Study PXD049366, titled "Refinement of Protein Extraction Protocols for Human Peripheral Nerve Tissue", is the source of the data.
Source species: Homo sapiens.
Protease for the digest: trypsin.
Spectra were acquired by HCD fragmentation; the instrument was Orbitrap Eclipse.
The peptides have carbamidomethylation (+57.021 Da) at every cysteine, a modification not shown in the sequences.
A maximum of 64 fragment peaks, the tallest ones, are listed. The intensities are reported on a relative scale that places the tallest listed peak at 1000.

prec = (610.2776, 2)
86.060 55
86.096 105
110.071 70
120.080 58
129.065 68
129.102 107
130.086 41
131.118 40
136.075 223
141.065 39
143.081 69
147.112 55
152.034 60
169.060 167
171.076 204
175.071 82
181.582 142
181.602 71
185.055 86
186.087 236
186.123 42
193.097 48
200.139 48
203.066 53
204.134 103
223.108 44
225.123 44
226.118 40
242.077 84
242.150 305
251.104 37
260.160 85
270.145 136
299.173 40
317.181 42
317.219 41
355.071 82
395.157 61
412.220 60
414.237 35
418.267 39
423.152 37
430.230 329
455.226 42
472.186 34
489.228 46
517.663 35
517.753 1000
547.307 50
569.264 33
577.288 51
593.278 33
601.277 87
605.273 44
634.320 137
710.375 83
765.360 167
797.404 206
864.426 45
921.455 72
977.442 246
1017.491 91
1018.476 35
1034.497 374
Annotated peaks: y1 +K (147.112); y2 +G (204.134); y3 +I (317.219); y4 +T (418.267); y5 +E (547.307); y6 +Y (710.375); y7 +S (797.404); y9 +GY (1017.491); b2 +DS (203.066); b4 +GY (423.152); y1-H2O (129.102); y1-NH3 (130.086); y2-H2O (186.123); b2-H2O (185.055); b3-H2O (242.077); a2 (175.071); a4 (395.157); p-H2O++ (601.277); imm(L/I) (86.096); imm(Y) (136.075)
ID: DSGYSYETIGK (confidence 0.99)
PTMs: none | Matched intensity: 25% | Bond coverage: 8 of 10 | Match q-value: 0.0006 | Source protein: Microtubule-associated protein 1B (MAP1B, P46821) | Protein's organism: Homo sapiens | Observed mass: 1218.541 Da | Peptide ends: one end was not made by the enzyme